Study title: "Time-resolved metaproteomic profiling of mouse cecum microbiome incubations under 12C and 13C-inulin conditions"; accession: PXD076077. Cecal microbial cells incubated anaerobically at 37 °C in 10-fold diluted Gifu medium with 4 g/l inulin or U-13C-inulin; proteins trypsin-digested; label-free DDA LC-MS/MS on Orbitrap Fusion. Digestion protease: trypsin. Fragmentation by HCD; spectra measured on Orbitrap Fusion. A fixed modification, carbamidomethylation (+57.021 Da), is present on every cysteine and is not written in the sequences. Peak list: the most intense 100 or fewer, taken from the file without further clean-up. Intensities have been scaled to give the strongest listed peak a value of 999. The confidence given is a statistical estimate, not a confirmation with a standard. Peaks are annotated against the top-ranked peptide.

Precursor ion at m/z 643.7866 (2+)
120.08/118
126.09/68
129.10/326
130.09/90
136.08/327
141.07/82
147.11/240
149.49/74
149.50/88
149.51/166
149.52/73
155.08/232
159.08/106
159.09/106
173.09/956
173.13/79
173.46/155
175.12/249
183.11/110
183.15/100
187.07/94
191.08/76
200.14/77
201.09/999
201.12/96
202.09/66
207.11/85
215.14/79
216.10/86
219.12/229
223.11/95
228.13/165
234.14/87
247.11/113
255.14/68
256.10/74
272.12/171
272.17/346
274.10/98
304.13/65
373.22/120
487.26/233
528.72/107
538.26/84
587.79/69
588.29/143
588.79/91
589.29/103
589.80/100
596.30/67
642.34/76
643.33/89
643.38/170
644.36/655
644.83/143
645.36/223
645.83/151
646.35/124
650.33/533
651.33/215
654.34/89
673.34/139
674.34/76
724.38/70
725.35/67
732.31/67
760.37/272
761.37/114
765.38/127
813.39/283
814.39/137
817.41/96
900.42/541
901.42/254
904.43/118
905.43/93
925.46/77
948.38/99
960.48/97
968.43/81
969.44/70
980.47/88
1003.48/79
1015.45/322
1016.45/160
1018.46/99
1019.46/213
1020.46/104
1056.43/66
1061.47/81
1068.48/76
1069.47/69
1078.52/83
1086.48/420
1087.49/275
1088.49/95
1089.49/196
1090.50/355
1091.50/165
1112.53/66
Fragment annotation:
ion	m/z
immonium Y	136.08
int(AD-CO)	159.08
a2	173.09
y1	175.12
int(AD)	187.07
b2	201.09
b2 isotope	202.09
int(NT)	216.10
y2-NH3	255.14
b3	272.12
y2	272.17
int(ADS)	274.10
y3	373.22
y4	487.26
y5	650.33
y5 isotope	651.33
y6	813.39
y6 isotope	814.39
y7	900.42
y7 isotope	901.42
y8	1015.45
y8 isotope	1016.45
y9-H2O	1068.48
y9	1086.48
y9 isotope	1087.49
y9 2nd isotope	1088.49
Top hit: AEADSYYNTPR (99%)
Mods: none; Elemental formula: C55H79N15O21; Share of listed intensity explained: 44%; Backbone bonds with an ion: 9 of 10; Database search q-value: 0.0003; Order not shown by the fragments: A1-E2